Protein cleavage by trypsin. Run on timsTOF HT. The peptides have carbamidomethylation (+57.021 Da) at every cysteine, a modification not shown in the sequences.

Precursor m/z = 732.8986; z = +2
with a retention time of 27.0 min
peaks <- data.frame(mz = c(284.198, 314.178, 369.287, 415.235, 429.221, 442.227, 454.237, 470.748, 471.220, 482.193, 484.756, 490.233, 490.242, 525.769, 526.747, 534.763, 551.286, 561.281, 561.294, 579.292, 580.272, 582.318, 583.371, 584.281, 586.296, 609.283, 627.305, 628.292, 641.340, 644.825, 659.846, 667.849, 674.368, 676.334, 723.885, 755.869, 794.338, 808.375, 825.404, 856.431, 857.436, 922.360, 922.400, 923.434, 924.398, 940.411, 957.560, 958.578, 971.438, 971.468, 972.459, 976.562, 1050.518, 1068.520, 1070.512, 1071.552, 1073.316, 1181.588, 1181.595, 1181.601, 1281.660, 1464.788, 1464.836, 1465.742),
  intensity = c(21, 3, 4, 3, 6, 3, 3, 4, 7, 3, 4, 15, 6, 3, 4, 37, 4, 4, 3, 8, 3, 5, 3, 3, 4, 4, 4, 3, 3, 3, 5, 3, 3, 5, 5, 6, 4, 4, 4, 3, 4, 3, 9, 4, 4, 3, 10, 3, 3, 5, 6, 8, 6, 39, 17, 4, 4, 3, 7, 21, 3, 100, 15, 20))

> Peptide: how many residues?
Residue count: 13.

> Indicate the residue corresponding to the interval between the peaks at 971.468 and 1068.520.
The difference is 97.052, which corresponds to proline (P), residue mass 97.053.

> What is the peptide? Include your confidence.
LAVLPDTKHPMDK
Confidence in the match: confident
Runners-up: none close

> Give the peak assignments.
b3 284.198; y4 490.233; y9^2+ 534.763; PDTKH internal 579.292; y5-H2O 609.283; b12^2+ 659.846; y12-NH3^2+ 667.849; prec-H2O^2+ 723.885; y7 856.431; b9-H2O 957.560; y8 971.468; y9-H2O 1050.518; y9 1068.520; y10 1181.601; prec 1464.788

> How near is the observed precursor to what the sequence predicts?
The computed m/z is 732.8976; the error is therefore +1.4 ppm.

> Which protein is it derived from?
Alpha/beta hydrolase (D1632_05975, A0A3M7LCL4), residues 199 to 211; it is shared, with other genes numbering 1.